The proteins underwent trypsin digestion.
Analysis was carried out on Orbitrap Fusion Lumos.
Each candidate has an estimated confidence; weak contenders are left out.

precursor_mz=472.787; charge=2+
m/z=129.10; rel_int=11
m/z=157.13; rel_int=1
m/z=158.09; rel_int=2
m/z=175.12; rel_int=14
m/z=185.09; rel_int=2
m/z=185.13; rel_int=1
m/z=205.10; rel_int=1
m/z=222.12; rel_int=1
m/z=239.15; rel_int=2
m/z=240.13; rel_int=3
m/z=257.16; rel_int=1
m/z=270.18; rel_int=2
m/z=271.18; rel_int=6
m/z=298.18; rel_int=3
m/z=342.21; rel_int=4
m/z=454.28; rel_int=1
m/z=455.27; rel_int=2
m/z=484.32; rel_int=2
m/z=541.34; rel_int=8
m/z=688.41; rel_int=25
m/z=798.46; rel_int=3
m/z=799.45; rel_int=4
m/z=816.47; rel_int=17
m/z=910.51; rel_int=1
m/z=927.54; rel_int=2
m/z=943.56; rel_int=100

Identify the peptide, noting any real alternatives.
KQFGPLVR - very high, 99%

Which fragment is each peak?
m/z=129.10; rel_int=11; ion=unknown
m/z=157.13; rel_int=1; ion=unknown
m/z=158.09; rel_int=2; ion=y1-17
m/z=175.12; rel_int=14; ion=y1
m/z=185.09; rel_int=2; ion=unknown
m/z=185.13; rel_int=1; ion=unknown
m/z=205.10; rel_int=1; ion=unknown
m/z=222.12; rel_int=1; ion=b4-18^2+
m/z=239.15; rel_int=2; ion=b2-18
m/z=240.13; rel_int=3; ion=b2-17
m/z=257.16; rel_int=1; ion=b2
m/z=270.18; rel_int=2; ion=unknown
m/z=271.18; rel_int=6; ion=y5^2+
m/z=298.18; rel_int=3; ion=unknown
m/z=342.21; rel_int=4; ion=unknown
m/z=454.28; rel_int=1; ion=unknown
m/z=455.27; rel_int=2; ion=unknown
m/z=484.32; rel_int=2; ion=y4
m/z=541.34; rel_int=8; ion=y5
m/z=688.41; rel_int=25; ion=y6
m/z=798.46; rel_int=3; ion=unknown
m/z=799.45; rel_int=4; ion=y7-17
m/z=816.47; rel_int=17; ion=y7
m/z=910.51; rel_int=1; ion=unknown
m/z=927.54; rel_int=2; ion=unknown
m/z=943.56; rel_int=100; ion=unknown

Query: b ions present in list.
b2.

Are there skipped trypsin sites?
1: after K1.

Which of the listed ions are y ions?
y1, y4, y5, y6 and y7.